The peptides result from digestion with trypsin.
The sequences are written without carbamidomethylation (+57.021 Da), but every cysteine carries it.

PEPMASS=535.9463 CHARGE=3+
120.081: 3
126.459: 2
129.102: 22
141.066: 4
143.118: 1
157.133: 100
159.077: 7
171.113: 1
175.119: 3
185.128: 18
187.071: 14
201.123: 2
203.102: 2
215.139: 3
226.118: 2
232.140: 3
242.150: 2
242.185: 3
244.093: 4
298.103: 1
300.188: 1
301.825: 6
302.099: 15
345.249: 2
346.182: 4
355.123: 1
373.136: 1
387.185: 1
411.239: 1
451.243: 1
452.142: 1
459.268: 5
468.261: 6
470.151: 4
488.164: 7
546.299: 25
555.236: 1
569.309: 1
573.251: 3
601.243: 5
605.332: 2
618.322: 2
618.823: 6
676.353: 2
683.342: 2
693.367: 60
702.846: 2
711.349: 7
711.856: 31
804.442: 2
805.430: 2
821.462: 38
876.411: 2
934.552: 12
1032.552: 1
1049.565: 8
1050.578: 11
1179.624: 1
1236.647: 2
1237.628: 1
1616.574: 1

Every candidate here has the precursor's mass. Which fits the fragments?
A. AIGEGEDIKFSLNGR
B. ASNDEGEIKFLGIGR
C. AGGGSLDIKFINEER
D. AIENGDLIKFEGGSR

It is A, AIGEGEDIKFSLNGR.

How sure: 99%
Peak identities:
175.119 y1
232.140 y2
346.182 y3
459.268 y4
546.299 y5
693.367 y6
821.462 y7
411.239 y7^2
934.552 y8
1049.565 y9
618.322 y11^2
711.349 y13^2
185.128 b2
242.150 b3
804.442 y7-17
1032.552 y9-17
702.846 y13-17^2
157.133 a2
143.118 int. IG-28
159.077 int. GE-28
171.113 int. IG
187.071 int. GE
201.123 int. SL
242.185 int. IK
244.093 int. GEG
302.099 int. GED
373.136 int. GEGE
120.081 Imm-F